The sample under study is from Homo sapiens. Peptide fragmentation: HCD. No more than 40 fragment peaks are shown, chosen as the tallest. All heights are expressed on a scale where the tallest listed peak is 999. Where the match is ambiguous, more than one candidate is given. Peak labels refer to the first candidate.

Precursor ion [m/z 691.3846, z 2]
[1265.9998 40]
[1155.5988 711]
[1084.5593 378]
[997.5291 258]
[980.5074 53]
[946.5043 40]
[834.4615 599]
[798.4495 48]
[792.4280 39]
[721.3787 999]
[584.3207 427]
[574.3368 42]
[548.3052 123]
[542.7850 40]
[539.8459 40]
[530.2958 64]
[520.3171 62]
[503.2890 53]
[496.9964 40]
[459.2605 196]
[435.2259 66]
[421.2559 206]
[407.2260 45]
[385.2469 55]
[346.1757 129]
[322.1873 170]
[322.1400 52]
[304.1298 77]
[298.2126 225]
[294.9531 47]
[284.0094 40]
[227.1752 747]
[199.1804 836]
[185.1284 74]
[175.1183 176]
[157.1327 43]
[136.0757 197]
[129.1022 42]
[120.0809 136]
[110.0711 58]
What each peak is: y5 (721.3787) | a2 (199.1804) | b2 (227.1752) | y9 (1155.5988) | y6 (834.4615) | y4 (584.3207) | y8 (1084.5593) | y7 (997.5291) | b3 (298.2126) | y3 (421.2559) | Y immonium (136.0757) | y1 (175.1183) | y2 (322.1873) | F immonium (120.0809) | b5 (548.3052) | internal-ASY-H2O (304.1298) | internal-LA (185.1284) | internal-LASY (435.2259) | b5-H2O (530.2958) | a5 (520.3171) | H immonium (110.0711) | b4 (385.2469) | y7-NH3 (980.5074) | internal-ASY (322.1400) | b7 (798.4495) | internal-LA-CO (157.1327) | y8^2 (542.7850)
Candidates:
1. LLASYIHYVFR [near certain]
Mods: none; Chemical formula: C68H100N16O15; Intensity explained: 90%; Bond coverage: 9 of 10; Source protein: Dedicator of cytokinesis protein 7 (DOCK7, Q96N67); Measured neutral mass: 1380.755 Da; Stretches of unproven order: none